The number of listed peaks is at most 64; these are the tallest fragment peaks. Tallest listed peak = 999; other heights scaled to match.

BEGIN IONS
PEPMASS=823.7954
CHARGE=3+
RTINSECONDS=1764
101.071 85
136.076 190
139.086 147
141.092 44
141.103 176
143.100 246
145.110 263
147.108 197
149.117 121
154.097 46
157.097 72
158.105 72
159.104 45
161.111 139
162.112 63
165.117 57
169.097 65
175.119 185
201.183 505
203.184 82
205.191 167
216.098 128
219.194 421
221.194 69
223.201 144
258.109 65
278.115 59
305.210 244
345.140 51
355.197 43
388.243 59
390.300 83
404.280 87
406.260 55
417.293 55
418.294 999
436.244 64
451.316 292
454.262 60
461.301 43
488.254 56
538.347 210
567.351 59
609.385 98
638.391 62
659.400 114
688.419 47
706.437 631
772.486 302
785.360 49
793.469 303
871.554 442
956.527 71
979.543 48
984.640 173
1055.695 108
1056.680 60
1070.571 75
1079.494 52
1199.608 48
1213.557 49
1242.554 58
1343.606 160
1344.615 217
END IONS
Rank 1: [iTRAQ8plex]-LPSGLVIASQENYSPASK[iTRAQ8plex] [confident]
Modified residues: an iTRAQ 8-plex tag on the N-terminus and an iTRAQ 8-plex tag on K18 | Chemical formula: C96[13C]14H181N27[15N]2O34 | Explained intensity: 53% | Bonds covered: 13 of 17 | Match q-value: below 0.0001 | Protein: Ubiquinol-cytochrome c reductase core protein 2b (A0A3Q1GZ43)
Fragment matches: immonium Q (101.071) | immonium Y (136.076) | int PA-CO (141.103) | int PA (169.097) | int SQ (216.098) | int QE (258.109) | whole tag (305.210) | int SQE (345.140) | int PSGL (355.197) | a(1) (390.300) | b(1) (418.294) | y(1) (451.316) | int PSGLV (454.262) | y(2) (538.347) | int PSGLVI (567.351) | y(3) (609.385) | b(4) (659.400) | y(4)-H2O (688.419) | y(4) (706.437) | b(5) (772.486) | y(5) (793.469) | b(6) (871.554) | y(6) (956.527) | b(7) (984.640) | y(7) (1070.571) | y(8) (1199.608)

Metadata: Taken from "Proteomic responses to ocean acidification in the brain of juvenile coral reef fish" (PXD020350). Sample: Acanthochromis polyacanthus. The sample: material: whole brain; time: juvenile, 5 weeks old; extract: protein, tryptic peptides, SCX fractionated; mixed channels: control and elevated CO2 (short-term, long-term, inter-generational) for sensitive and tolerant parental phenotypes. Proteins were subjected to digestion with trypsin. The data come from Q Exactive HF.